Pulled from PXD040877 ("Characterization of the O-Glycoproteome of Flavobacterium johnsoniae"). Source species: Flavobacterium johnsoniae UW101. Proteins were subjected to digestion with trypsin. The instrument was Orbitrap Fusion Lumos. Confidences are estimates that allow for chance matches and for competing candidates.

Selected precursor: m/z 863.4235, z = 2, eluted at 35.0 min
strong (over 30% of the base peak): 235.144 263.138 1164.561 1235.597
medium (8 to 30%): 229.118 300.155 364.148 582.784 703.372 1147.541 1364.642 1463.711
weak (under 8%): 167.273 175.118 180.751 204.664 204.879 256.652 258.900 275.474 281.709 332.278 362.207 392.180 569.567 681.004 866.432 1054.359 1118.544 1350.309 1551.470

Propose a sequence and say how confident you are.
{"YVVEAPSNYSQAELR": 0.99}

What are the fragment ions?
y1	175.118
internal-VE	229.118
a2	235.144
b2	263.138
internal-VEA	300.155
b3	362.207
y10(2+)	582.784
y6	703.372
y7	866.432
y10-17	1147.541
y10	1164.561
y11	1235.597
y12	1364.642
y13	1463.711

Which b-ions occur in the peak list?
b2 and b3.

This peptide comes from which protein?
Heavy metal efflux pump, CzcA family (Fjoh_4482, A5FBD3), residues 140 to 154.

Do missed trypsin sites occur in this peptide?
There are none.

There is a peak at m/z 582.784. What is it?
That's y10(2+) at m/z 582.784, in other words the last 10 residues (PSNYSQAELR), charge 2+.